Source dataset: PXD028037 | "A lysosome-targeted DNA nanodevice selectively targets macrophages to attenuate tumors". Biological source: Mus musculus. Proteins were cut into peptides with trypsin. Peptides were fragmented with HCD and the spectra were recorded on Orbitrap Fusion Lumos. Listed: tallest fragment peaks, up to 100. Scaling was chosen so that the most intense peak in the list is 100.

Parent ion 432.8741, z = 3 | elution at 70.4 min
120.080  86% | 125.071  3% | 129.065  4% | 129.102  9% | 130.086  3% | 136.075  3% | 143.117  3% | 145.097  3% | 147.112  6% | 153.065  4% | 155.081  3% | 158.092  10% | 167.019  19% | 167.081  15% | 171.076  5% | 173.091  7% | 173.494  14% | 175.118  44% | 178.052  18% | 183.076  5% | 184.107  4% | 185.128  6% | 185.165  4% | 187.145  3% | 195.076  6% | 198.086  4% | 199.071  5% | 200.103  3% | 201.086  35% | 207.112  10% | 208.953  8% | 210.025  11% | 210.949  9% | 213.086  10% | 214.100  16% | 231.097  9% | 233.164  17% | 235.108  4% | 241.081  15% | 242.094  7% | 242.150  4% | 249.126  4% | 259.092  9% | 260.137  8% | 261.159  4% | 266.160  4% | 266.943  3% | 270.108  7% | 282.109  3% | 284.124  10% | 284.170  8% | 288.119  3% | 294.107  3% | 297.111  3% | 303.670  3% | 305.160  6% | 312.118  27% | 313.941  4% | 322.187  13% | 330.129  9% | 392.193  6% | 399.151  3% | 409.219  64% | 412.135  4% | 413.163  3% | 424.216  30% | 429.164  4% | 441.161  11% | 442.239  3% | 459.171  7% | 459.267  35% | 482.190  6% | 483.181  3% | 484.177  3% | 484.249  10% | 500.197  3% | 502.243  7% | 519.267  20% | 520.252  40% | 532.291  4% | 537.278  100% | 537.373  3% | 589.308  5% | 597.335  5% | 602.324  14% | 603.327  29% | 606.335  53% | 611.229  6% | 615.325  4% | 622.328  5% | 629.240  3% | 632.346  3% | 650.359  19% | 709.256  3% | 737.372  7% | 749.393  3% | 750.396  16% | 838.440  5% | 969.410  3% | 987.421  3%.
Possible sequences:
1. EEAESTLQSFR [99%]
PTMs: none; Precursor mass error: +0.9 ppm; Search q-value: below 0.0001; Species: Mus musculus; Stretches of unproven order: S5-T6
Assignments:
- 175.12: y1
- 322.19: y2
- 409.22: y3
- 537.28: y4
- 650.36: y5
- 838.44: y7
- 484.25: y8^2+
- 259.09: b2
- 330.13: b3
- 459.17: b4
- 158.09: y1-17
- 305.16: y2-17
- 392.19: y3-17
- 519.27: y4-18
- 520.25: y4-17
- 260.14: y4-18^2+
- 632.35: y5-18
- 241.08: b2-18
- 312.12: b3-18
- 441.16: b4-18
- 629.24: b6-18
- 231.10: a2
- 173.09: EA-28 internal
- 183.08: EA-18 internal
- 201.09: EA internal
- 207.11: SF-28 internal
- 235.11: SF internal
- 242.15: LQ internal
- 270.11: AES-18 internal
- 288.12: AES internal
- 120.08: imm. F